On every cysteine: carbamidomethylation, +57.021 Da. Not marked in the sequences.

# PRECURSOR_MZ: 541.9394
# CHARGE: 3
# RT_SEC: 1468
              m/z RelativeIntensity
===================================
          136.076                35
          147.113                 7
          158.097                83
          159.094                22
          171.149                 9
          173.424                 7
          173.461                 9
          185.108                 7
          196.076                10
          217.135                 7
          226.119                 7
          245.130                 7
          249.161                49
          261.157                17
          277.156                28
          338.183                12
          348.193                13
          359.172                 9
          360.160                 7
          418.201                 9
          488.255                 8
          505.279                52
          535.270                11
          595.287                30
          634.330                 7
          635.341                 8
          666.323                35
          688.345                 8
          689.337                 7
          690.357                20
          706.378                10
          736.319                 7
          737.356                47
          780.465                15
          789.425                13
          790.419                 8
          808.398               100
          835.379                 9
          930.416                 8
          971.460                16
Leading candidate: (+26.02)-WAGHNSGVVGQPFNK
Estimated confidence: tentative
Alternatives: n/a
Measured neutral mass: 1622.796 Da
Peak assignments: 147.113 (y1) | 159.094 (imm W) | 185.108 (a1) | 261.157 (y2) | 359.172 (int PFN) | 418.201 (b8 2+) | 488.255 (y4-NH3) | 505.279 (y4) | 690.357 (y6) | 736.319 (b7) | 789.425 (y7) | 835.379 (b8)

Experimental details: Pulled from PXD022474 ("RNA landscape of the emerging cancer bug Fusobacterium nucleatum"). Organism(s): Fusobacterium nucleatum subsp. nucleatum ATCC 23726. Sample details: strain: ATCC 23726. Proteins were subjected to digestion with trypsin. Acquisition: HCD on Orbitrap Fusion.